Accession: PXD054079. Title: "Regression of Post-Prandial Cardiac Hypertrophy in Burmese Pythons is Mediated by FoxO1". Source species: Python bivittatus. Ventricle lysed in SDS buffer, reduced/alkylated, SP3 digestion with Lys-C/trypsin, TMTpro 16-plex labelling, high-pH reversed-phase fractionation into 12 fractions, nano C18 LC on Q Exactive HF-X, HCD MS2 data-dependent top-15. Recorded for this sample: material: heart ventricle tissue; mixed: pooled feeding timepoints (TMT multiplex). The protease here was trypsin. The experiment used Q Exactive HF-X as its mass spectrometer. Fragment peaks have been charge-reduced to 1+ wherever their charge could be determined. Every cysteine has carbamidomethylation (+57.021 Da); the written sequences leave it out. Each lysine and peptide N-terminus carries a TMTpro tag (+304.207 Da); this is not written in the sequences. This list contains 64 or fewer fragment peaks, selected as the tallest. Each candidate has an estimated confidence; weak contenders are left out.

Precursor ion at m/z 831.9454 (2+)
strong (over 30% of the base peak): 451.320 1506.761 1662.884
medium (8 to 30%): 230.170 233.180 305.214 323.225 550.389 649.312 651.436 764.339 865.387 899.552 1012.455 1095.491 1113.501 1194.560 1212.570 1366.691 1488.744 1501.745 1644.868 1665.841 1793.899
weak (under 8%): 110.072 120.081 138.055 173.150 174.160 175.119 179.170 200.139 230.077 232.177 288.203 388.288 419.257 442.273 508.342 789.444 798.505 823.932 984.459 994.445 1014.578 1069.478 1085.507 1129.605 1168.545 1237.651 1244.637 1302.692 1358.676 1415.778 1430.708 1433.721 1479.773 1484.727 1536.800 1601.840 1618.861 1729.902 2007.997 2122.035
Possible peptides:
  NDN[+0.9840]DTFTVK: firm
Mods: deamidation on N3
Molecular formula: C60[13C]14H117N13[15N]4O25
Theoretical neutral mass: 1661.8758 Da
Intensity explained: 54%
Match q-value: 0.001
Observed mass: 1661.876 Da
Residues whose order the peaks leave open: none
Labelled peaks: 451.320 y1, 550.389 y2, 651.436 y3, 798.505 y4, 899.552 y5, 1014.578 y6, 1129.605 y7, 1244.637 y8, 419.257 b1, 649.312 b3, 764.339 b4, 865.387 b5, 1012.455 b6, 1113.501 b7, 1212.570 b8, 994.445 b6-H2O, 1095.491 b7-H2O, 1194.560 b8-H2O, 984.459 a6, 1085.507 a7, 1662.884 precursor, 120.081 immonium F, 305.214 whole tag